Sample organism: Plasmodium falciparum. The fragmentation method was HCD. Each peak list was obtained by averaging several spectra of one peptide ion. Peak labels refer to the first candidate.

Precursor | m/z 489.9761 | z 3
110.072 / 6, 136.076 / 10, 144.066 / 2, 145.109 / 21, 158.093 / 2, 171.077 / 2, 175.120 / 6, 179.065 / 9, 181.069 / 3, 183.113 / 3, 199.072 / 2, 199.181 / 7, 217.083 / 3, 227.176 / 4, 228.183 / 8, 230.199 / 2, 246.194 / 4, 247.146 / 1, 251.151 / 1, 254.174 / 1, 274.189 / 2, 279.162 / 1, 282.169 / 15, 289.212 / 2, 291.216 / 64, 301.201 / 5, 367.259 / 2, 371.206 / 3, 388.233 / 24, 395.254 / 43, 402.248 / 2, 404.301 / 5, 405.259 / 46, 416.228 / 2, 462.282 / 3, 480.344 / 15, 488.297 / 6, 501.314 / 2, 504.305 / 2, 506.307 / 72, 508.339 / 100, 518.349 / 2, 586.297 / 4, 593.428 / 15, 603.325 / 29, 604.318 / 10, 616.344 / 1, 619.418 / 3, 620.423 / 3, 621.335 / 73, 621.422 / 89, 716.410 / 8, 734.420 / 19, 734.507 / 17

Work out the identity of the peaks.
[(291.22, "y1 +K(itraq4)"), (405.26, "y2 +N"), (506.31, "y3 +T"), (621.34, "y4 +D"), (734.42, "y5 +L"), (282.17, "b1 +(itraq4)-H"), (395.25, "b2 +L"), (508.34, "b3 +L"), (621.42, "b4 +L"), (734.51, "b5 +L"), (274.19, "y1-NH3"), (388.23, "y2-NH3"), (488.30, "y3-H2O"), (603.33, "y4-H2O"), (716.41, "y5-H2O"), (254.17, "a1"), (367.26, "a2"), (480.34, "a3"), (593.43, "a4"), (199.07, "internal DT-H2O"), (199.18, "internal LL-CO"), (217.08, "internal DT"), (227.18, "internal LL"), (110.07, "immonium H"), (145.11, "cleaved tag"), (604.32, "y4-H2O 13C")]

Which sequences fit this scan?
(itraq4)-HLLLLLDTNK(itraq4) 0.99

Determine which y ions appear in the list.
y1, y2, y3, y4 and y5.

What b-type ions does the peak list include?
b1, b2, b3, b4 and b5.

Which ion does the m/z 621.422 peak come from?
m/z 621.422 is b4: the first 4 residues (HLLL), charge 1+.